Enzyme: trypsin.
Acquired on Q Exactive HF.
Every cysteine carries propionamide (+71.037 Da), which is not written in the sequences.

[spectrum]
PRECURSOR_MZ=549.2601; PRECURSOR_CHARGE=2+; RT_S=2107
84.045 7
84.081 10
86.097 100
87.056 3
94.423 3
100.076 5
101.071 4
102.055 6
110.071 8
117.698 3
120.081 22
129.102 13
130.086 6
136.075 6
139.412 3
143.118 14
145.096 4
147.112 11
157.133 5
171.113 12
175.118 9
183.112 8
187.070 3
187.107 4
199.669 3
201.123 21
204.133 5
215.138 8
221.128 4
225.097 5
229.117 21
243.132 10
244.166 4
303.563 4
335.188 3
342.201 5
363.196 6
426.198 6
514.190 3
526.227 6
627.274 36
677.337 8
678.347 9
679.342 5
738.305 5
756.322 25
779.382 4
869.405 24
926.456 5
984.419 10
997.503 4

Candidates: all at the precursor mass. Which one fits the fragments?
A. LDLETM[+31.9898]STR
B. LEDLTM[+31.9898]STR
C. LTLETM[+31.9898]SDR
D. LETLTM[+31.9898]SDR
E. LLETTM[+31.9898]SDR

Candidate A, LDLETM[+31.9898]STR. Compare the matched b and y ions: 9 for A, 6 for B, 3 for C, 3 for D and 2 for E.

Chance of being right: 0.90
Labelled peaks: 84.045 = imm(E-H2O), 86.097 = imm(L/I), 102.055 = imm(E), 175.118 = y1, 201.123 = a2, 215.138 = internal-LE-CO, 229.117 = b2, 243.132 = internal-LE, 342.201 = b3, 363.196 = y3, 426.198 = y7-H2O 2+, 526.227 = y4, 627.274 = y5, 738.305 = y6-H2O, 756.322 = y6, 869.405 = y7, 984.419 = y8